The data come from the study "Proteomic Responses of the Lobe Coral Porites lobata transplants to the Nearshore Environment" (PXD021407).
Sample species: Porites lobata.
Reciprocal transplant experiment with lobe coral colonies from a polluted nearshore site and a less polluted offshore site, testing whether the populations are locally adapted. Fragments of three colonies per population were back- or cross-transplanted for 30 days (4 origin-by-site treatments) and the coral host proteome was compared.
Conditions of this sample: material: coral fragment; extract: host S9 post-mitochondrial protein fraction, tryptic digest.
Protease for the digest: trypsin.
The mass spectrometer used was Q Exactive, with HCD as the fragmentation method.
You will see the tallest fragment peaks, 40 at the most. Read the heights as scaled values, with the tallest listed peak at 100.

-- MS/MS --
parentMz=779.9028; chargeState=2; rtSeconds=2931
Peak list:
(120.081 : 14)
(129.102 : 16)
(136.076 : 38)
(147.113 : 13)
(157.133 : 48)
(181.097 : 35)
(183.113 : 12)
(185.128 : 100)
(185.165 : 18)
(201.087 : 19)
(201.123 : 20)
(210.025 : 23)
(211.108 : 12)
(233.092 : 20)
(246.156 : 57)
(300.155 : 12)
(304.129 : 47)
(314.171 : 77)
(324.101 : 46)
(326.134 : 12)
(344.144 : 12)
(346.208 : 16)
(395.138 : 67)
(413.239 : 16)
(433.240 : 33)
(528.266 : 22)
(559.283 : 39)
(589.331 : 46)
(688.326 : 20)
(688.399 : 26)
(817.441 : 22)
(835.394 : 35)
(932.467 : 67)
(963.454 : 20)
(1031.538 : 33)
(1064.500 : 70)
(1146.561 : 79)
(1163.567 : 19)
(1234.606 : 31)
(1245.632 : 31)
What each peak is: {"129.10": "y(1)-H2O", "147.11": "y(1)", "157.13": "a(2)", "185.13": "b(2)", "201.09": "AE internal", "201.12": "y(2)-NH3", "300.16": "AEV internal", "314.17": "b(3)", "326.13": "EVD-H2O internal", "344.14": "EVD internal", "346.21": "y(4)", "413.24": "b(4)", "433.24": "y(5)", "528.27": "b(5)", "589.33": "y(7)", "688.40": "y(8)", "817.44": "y(9)", "932.47": "y(10)", "1031.54": "y(11)", "1146.56": "y(12)", "1245.63": "y(13)"}
Best candidate: LAEVDVDEVGVSGAAK, 99%
Elemental formula: C66H111N17O26; Precursor mass error: +1.6 ppm; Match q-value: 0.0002; Source protein: EF-hand domain-containing protein (PLOB_00039665, A0ABN8MZT0); Residues: 128-143; Observed mass: 1557.791 Da; Order not fixed by the main ion series: L1-A2, G10-V11, G13-A15
Likely interfering peptide: YC[+57.0215]AVTQFEPTDAR, charge 2, m/z 779.35; its peaks: y(2) 246.16, b(2) 324.10, b(3) 395.14, y(5) 559.28, y(6) 688.33, y(7) 835.39, y(8) 963.45, y(9) 1064.50, y(10) 1163.57, y(11) 1234.61